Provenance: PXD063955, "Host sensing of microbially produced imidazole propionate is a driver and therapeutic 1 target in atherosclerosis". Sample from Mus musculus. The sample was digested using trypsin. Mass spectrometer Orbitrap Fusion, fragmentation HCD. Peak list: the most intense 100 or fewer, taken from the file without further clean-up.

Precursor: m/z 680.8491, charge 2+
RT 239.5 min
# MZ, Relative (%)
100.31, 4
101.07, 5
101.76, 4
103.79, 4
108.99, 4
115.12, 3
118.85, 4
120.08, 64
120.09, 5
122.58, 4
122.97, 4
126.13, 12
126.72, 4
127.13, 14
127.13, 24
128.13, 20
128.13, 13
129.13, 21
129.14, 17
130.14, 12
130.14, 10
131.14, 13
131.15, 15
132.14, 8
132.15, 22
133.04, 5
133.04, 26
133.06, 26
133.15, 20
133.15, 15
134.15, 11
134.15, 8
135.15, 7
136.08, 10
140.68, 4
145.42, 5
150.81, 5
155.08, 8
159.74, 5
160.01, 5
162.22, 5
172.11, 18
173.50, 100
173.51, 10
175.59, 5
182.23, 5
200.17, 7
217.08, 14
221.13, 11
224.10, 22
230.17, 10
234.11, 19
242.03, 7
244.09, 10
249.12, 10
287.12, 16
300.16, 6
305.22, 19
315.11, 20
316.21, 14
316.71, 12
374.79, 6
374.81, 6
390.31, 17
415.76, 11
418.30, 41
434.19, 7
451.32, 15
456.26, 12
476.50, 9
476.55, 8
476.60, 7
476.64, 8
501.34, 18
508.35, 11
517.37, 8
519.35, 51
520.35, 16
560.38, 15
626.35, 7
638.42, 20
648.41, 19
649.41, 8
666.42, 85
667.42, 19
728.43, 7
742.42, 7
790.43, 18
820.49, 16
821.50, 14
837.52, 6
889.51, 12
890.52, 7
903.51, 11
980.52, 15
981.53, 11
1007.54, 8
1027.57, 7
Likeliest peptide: [+304.2071]-ITFPGC[+57.0215]FTN (confidence 0.99)
Modifications: a TMTpro tag on the N-terminus and carbamidomethylation on C6
Formula: C56[13C]7H94N12[15N]2O17S
Monoisotopic mass: 1359.6818 Da
Error: +1.4 ppm
Explained intensity: 56%
Backbone bonds with an ion: 6 of 8
Protein's organism: Mus musculus
Termini: one end was not made by the enzyme
Order taken from the database: P4-G5, T8-N9
Fragment assignments:
666.42 b_3+
120.08 immonium F
519.35 b_2+
418.30 b_1+
133.04 immonium C(cam)
127.13 tag reporter
132.15 tag reporter
129.13 tag reporter
128.13 tag reporter
638.42 a_3+
315.11 internal PGC[+57.0215]
133.15 tag reporter
667.42 b_3+ isotope
648.41 b_3-H2O+
305.22 tag ion
234.11 y_2+
501.34 b_2-H2O+
390.31 a_1+
129.14 tag reporter
820.49 b_5+
520.35 b_2+ isotope
131.15 tag reporter
980.52 b_6+
133.15 tag reporter
127.13 tag reporter
217.08 y_2-NH3+
821.50 b_5+ isotope
131.14 tag reporter
128.13 tag reporter
126.13 tag reporter
130.14 tag reporter
981.53 b_6+ isotope
134.15 tag reporter
130.14 tag reporter
134.15 tag reporter
132.14 tag reporter
649.41 b_3-H2O+ isotope
135.15 tag reporter